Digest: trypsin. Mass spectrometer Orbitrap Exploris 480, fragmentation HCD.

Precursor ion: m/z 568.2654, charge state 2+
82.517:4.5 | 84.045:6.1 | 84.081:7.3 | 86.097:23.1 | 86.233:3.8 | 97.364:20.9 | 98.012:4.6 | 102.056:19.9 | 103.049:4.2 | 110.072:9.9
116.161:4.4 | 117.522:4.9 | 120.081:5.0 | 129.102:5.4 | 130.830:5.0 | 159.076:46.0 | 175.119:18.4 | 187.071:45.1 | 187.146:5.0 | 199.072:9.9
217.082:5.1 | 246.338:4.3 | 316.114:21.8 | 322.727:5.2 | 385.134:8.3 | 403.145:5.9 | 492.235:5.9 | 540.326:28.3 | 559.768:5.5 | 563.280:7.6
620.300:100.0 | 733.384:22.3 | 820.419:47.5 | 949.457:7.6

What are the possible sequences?
DAESLGAETSR
Confidence: secure, 99%

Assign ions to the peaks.
y1 (175.119) | y5 (563.280) | y6 (620.300) | y7 (733.384) | y8 (820.419) | y9 (949.457) | b2 (187.071) | b3 (316.114) | b4 (403.145) | b4-H2O (385.134) | a2 (159.076) | ES-H2O internal (199.072) | ES internal (217.082) | imm(E-H2O) (84.045) | imm(L/I) (86.097) | imm(E) (102.056)

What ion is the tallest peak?
Ion y6 is the peak at m/z 620.300: the last 6 residues (GAETSR), charge 1+.